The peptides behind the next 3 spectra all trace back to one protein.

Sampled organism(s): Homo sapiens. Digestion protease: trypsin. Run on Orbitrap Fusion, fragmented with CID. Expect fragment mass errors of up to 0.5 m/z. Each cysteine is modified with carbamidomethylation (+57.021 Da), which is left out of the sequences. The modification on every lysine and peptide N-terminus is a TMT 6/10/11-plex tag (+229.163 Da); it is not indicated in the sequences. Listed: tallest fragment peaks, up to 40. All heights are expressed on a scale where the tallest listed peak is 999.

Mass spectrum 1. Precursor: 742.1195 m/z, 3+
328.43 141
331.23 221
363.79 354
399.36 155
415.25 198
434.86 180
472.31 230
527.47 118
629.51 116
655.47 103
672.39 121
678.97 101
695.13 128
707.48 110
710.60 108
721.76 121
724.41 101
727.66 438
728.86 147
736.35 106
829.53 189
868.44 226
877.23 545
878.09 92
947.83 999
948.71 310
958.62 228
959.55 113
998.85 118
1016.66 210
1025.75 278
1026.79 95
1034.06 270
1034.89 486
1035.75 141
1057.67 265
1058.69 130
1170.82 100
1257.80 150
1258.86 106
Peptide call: TPVQAAAVSIVEKPVTR 0.99
Assigned peaks:
331.23	b1
363.79	b5++
399.36	b6++
415.25	y5++
472.31	y4
629.51	y9++
655.47	b4
678.97	y10++
736.35	precursor-H2O+++
829.53	y5
868.44	b7
877.23	b13++
947.83	y16++
958.62	y6
959.55	y6 M+1
1016.66	b16-H2O++
1025.75	b16++
1057.67	y7
1058.69	y7 M+1
1170.82	y8
1257.80	y9
1258.86	y9 M+1

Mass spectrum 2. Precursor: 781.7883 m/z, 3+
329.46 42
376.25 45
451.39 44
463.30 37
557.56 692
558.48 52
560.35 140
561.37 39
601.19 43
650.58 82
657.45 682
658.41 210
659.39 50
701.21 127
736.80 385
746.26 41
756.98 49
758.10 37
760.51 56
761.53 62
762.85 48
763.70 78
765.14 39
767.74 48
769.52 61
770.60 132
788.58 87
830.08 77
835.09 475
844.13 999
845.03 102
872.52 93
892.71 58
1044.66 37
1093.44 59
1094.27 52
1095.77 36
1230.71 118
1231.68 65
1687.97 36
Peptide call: SQVKPDSVTASQPPSK 0.99
Assigned peaks:
329.46	y4++
376.25	y1
451.39	b4++
463.30	y2
557.56	b6++
560.35	y3
561.37	y3 M+1
650.58	b8++
657.45	y4
658.41	y4 M+1
701.21	b9++
736.80	b10++
835.09	b12-H2O++
844.13	b12++
872.52	y6
892.71	b13++
1044.66	y8
1095.77	b6-H2O
1230.71	y10
1231.68	y10 M+1

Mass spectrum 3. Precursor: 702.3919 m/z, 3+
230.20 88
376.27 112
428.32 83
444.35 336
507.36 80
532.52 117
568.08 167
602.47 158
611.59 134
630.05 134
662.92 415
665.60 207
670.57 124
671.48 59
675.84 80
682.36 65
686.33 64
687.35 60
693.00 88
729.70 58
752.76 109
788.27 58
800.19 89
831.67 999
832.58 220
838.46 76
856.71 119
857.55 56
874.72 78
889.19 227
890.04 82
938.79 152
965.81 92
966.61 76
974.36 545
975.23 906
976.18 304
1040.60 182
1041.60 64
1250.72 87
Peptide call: VDSAPRPIPSWYMK 0.99
Assigned peaks:
376.27	y1
428.32	b6++
444.35	b2
507.36	y2
602.47	b4
670.57	y3
752.76	y10++
788.27	y11++
800.19	b12++
831.67	y12++
856.71	y4 or b13-H2O++
889.19	y13++
1040.60	y6
1041.60	y6 M+1
1250.72	y8

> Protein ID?
Msx2-interacting protein (SPEN, Q96T58).